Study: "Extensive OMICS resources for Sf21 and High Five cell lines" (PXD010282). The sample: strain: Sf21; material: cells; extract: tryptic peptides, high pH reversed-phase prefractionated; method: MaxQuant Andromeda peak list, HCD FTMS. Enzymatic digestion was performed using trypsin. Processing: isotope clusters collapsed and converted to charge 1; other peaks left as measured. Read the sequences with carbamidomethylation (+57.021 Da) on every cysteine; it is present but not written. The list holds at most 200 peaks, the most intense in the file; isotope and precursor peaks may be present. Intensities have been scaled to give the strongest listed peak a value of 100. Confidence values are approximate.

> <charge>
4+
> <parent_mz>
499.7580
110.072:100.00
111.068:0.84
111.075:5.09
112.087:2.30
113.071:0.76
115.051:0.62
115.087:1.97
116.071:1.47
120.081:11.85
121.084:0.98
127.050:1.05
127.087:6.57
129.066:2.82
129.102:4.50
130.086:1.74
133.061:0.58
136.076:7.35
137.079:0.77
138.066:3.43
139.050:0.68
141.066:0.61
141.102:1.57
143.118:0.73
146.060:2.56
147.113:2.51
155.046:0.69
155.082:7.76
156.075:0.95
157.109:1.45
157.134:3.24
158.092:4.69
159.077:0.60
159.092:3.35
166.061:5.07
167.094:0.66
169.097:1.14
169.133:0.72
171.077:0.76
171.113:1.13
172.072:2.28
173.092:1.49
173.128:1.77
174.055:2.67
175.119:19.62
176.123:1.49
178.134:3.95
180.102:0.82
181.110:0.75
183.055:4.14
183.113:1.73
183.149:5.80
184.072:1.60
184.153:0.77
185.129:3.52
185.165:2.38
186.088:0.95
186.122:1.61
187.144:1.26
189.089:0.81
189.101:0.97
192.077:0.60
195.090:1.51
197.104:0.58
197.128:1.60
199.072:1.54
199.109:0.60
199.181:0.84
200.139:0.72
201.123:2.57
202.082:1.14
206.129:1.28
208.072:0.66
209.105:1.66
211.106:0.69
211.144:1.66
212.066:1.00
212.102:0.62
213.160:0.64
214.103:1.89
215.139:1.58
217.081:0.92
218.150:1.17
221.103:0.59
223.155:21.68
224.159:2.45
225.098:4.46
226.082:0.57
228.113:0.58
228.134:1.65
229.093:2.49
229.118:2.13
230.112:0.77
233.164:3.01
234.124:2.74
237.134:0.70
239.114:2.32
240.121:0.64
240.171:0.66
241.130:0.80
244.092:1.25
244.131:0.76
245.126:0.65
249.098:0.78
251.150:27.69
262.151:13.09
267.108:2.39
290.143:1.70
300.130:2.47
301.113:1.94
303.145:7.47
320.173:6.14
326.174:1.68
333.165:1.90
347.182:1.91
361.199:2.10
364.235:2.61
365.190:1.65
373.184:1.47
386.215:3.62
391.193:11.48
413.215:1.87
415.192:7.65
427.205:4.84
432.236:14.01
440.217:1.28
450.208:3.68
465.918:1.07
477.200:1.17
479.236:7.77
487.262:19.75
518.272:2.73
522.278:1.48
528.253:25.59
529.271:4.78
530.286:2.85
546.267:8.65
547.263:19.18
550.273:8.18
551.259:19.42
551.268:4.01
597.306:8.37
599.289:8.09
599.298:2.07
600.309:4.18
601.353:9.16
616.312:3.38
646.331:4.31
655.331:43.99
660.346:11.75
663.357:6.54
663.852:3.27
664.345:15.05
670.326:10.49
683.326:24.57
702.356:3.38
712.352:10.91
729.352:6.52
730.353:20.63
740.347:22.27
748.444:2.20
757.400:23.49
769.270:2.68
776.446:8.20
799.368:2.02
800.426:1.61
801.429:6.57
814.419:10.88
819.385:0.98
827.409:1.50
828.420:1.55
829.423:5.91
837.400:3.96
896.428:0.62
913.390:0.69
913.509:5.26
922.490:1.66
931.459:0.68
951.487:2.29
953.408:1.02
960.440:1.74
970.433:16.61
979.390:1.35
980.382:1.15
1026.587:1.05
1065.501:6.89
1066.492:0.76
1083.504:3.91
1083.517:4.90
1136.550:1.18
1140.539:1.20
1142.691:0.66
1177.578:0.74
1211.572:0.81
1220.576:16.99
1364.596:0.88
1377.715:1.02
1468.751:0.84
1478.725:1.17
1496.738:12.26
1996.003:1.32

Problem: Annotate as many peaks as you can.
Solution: 175.119 y(1), 262.151 y(2), 391.193 y(3), 528.253 y(4), 599.289 y(5), 670.326 y(6), 799.368 y(7), 970.433 y(9), 1083.517 y(10), 1220.576 y(11), 251.150 b(2), 365.190 b(3), 479.236 b(4), 240.121 b(4)++, 550.273 b(5), 663.357 b(6), 776.446 b(7), 913.509 b(8), 1026.587 b(9), 157.109 y(1)-H2O, 158.092 y(1)-NH3, 245.126 y(2)-NH3, 373.184 y(3)-H2O, 953.408 y(9)-NH3, 1065.501 y(10)-H2O, 347.182 b(3)-H2O, 646.331 b(6)-NH3, 655.331 b(12)-NH3++, 223.155 a(2), 522.278 a(5), 748.444 a(7), 1996.003 p, 143.118 internal-LG-CO, 157.134 internal-AL-CO, 171.113 internal-LG, 172.072 internal-GN, 181.110 internal-AH-CO, 185.129 internal-AL, 186.088 internal-NA, 189.089 internal-ES-CO, 199.072 internal-ES-H2O, 200.139 internal-LN-CO, 209.105 internal-AH, 217.081 internal-ES, 226.082 internal-NE-H2O, 228.134 internal-LN, 229.093 internal-NN, 239.114 internal-HE-CO, 244.092 internal-NE, 249.098 internal-HE-H2O, 267.108 internal-HE, 300.130 internal-NNA, 301.113 internal-GNE, 364.235 internal-LIH, 413.215 internal-LNNA, 110.072 Imm-H, 112.087 Imm-R-NH3, 111.075 Imm-H 13C, 176.123 y(1) 13C, 224.159 a(2) 13C

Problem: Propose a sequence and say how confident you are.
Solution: HLNNALIHLGNEAAHESR
Reliability: confident
Other possibilities: -

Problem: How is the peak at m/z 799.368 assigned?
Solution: Ion: y(7). m/z: 799.368. Corresponds to the last 7 residues (EAAHESR), charge 1+.

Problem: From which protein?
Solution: LOW QUALITY PROTEIN: exocyst complex component 1 (LOC126912935, A0A9R0ECI3, Spodoptera frugiperda), residues 216 to 233; it is shared, with other genes numbering 1.

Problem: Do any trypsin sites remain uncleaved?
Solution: Missed cleavages: none.

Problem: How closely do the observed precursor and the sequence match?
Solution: Error in ppm: -0.3 (calculated m/z 499.7581).